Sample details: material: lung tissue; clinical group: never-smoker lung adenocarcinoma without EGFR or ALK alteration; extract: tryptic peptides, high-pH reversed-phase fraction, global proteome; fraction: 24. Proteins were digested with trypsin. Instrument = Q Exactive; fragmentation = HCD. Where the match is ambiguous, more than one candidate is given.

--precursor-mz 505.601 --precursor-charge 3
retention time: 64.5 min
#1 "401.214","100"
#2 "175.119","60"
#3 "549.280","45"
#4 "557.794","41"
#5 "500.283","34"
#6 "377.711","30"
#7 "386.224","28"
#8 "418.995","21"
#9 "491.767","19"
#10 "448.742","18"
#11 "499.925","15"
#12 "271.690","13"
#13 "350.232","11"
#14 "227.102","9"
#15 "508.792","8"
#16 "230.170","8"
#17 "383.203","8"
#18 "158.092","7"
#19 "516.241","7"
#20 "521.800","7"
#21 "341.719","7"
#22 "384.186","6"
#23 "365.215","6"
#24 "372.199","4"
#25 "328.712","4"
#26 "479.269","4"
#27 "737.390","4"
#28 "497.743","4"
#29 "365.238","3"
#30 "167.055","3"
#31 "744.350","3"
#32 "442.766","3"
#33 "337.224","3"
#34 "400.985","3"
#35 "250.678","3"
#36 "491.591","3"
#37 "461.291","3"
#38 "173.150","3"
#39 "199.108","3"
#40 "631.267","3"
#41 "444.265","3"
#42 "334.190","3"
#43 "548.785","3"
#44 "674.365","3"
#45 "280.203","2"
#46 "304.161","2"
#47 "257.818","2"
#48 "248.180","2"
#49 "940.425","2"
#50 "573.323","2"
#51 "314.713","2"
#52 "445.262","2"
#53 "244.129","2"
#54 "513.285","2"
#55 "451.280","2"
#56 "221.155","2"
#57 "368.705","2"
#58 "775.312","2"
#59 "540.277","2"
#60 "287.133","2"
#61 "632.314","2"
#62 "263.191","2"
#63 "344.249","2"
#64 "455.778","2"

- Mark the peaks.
  y1 +R: 175.119
y2 +E: 304.161
y3 +P: 401.214
y4 +D: 516.241
y5 +D: 631.267
y6 +L: 744.350
b2 2+ +[+229.1629]-RR: 271.690
b3 2+ +N: 328.712
b4 2+ +D: 386.224
b5 2+ +L: 442.766
b6 2+ +D: 500.283
b7 2+ +D: 557.794
y1-NH3: 158.092
y2-NH3: 287.133
y3-H2O: 383.203
y3-NH3: 384.186
b4-NH3 2+: 377.711
b6-NH3 2+: 491.767
b7-H2O 2+: 548.785
b7-NH3 2+: 549.280
precursor-NH3 3+: 499.925
PE-CO internal: 199.108
PE internal: 227.102
tag ion: 230.170

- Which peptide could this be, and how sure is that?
  [+229.1629]-RRNDLDDPER 99%

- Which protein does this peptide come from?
  Splicing factor 3B subunit 3 (SF3B3, Q15393), residues 274 to 283.

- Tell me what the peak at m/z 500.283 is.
  The signal at m/z 500.283 corresponds to b6 2+, namely the first 6 residues (RRNDLD), charge 2+.

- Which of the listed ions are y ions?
  y1, y2, y3, y4, y5 and y6.

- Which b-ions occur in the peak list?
  b2, b3, b4, b5, b6 and b7.